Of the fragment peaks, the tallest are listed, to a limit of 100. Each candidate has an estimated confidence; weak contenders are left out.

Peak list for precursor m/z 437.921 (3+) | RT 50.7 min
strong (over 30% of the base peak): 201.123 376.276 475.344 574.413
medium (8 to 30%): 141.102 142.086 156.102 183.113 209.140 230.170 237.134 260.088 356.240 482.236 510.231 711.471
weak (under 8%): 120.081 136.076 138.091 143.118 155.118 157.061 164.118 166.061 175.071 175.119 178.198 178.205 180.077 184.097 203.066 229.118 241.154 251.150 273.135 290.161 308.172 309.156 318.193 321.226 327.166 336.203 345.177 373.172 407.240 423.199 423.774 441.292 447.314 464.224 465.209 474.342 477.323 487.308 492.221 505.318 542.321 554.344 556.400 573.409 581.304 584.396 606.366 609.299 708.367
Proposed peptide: DLSDGIHVVK(tmt) [confident]
Modified residues: a TMT 6/10/11-plex tag on K10
Elemental formula: C55[13C]4H99N14[15N]O18
Calculated monoisotopic mass: 1310.7397 Da
Bonds covered: 6 of 9
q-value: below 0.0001
Protein: Cytoskeleton-associated protein 4 (Ckap4, Q8BMK4)
Taxon: Mus musculus
Observed mass: 1310.741 Da
Order not shown by the fragments: D1-L2, S3-D4, G5-I6
Assigned peaks:
201.123 a(2)+
475.344 y(2)+
574.413 y(3)+
376.276 y(1)+
209.140 internal HV-CO
711.471 y(4)+
356.240 y(4)++
230.170 whole tag
260.088 internal SDG
237.134 internal HV
308.172 internal GIH
203.066 internal SD
229.118 b(2)+
542.321 y(8)++
423.199 internal DGIH
407.240 internal GIHV
441.292 y(6)++
251.150 internal IH
175.071 internal SD-CO
336.203 internal HVV
373.172 internal LSDG
556.400 y(3)-H2O+

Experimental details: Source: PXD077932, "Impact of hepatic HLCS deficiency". organism=Mus musculus. Sample conditions: run type: fraction series; material: liver; genotype: Hlcs floxed; time: 24 h fasted; tmt mix: eGFP-injected control and iCre-injected Hlcs liver knockout; fraction: 20. Protease: trypsin. MS/MS on Orbitrap Fusion Lumos, fragmentation by HCD.